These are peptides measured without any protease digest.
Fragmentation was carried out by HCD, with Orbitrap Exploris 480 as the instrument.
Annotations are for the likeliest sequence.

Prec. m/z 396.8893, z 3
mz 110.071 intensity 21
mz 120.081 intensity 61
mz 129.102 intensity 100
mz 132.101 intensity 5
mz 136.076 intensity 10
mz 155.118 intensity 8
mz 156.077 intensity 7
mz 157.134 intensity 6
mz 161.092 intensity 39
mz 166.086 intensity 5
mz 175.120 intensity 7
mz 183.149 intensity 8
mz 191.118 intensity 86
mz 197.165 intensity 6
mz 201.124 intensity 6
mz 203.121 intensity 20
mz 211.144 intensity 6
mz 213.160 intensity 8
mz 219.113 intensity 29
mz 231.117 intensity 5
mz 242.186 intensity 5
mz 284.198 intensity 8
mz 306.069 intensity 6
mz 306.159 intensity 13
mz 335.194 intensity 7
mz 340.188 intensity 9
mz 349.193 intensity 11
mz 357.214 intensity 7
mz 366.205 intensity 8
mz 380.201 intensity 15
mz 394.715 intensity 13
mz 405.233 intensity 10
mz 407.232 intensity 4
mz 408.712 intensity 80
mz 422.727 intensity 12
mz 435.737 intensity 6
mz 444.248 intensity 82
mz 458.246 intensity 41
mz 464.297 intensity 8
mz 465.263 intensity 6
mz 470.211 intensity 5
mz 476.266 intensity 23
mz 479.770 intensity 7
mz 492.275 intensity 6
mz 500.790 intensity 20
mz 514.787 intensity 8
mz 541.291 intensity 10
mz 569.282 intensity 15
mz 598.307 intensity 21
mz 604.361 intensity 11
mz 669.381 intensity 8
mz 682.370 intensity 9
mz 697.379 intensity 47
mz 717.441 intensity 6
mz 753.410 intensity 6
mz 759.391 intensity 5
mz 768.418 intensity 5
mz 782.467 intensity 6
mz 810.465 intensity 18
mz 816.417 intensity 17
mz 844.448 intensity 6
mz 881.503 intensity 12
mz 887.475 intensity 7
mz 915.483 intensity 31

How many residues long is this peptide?
11 residues in total.

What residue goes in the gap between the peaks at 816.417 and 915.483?
Observed 99.066, residue mass 99.068, matched to valine (V).

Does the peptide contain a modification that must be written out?
No reportable modification.

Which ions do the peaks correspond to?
{"y2 +AA": 161.092, "b2 +AF": 219.113, "b6": 759.391, "b6^2+": 380.201, "b7 +G": 816.417, "b7^2+": 408.712, "b8 +V": 915.483, "b8^2+": 458.246, "b9^2+ +I": 514.787, "b4-H2O": 476.266, "a2": 191.118, "internal VI": 213.160, "internal VIA": 284.198, "internal KFQH": 541.291, "imm(H)": 110.071, "imm(F)": 120.081}

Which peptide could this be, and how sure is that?
AFKFQHGVIAA
Match probability: 99%

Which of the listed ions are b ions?
b2, b6, b7, b8 and b9.

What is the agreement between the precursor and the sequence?
Theoretical m/z = 396.8890, thus error = +0.8 ppm.

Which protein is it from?
Proteasome subunit beta type-8 (PSMB8, P28062, Homo sapiens), residues 77 to 87.

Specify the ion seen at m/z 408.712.
m/z 408.712: b7^2+, the first 7 residues (AFKFQHG), charge 2+.